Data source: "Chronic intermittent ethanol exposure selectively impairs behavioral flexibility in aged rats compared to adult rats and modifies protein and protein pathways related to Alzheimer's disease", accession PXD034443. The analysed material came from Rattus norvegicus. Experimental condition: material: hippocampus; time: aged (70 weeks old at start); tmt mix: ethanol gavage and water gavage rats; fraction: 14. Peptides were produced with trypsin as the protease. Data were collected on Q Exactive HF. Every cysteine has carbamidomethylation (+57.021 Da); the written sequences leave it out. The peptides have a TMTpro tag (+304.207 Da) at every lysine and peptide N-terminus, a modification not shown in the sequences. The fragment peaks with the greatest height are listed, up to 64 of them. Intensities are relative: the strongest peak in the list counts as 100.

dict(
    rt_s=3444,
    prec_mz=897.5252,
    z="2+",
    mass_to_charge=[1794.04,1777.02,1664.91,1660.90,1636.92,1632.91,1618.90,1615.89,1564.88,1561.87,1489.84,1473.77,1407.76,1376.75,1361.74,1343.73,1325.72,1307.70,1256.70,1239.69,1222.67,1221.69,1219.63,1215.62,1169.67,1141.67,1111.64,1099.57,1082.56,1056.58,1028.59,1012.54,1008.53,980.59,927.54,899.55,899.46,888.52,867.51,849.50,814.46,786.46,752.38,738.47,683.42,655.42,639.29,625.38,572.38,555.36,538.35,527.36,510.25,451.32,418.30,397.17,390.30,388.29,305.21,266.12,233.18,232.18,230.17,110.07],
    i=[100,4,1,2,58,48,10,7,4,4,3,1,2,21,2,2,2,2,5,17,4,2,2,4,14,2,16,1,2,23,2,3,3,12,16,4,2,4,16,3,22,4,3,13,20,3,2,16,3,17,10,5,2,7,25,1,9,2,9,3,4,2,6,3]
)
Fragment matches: 451.32 is y1 +K | 538.35 is y2 +S | 625.38 is y3 +S | 738.47 is y4 +L | 867.51 is y5 +E | 980.59 is y6 +I | 1111.64 is y7 +M | 1239.69 is y8 +Q | 1376.75 is y9 +H | 418.30 is b1 +L | 555.36 is b2 +H | 683.42 is b3 +Q | 814.46 is b4 +M | 927.54 is b5 +I | 1056.58 is b6 +E | 1169.67 is b7 +L | 1256.70 is b8 +S | 1343.73 is b9 +S | 849.50 is y5-H2O | 1221.69 is y8-H2O | 1222.67 is y8-NH3 | 1325.72 is b9-H2O | 390.30 is a1 | 527.36 is a2 | 655.42 is a3 | 786.46 is a4 | 899.55 is a5 | 1028.59 is a6 | 1141.67 is a7 | 888.52 is parent-H2O²⁺ | 1794.04 is parent | 266.12 is HQ internal | 397.17 is HQM internal | 510.25 is HQMI internal | 110.07 is H immonium | 305.21 is tag ion
Proposed peptide: LHQMIELSSK
Reliability: very strong
Monoisotopic mass: 1793.0366 Da
Mass error: -0.4 ppm
Share of listed intensity explained: 70%
Backbone bonds with an ion: 9 of 9
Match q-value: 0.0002
Species: Rattus norvegicus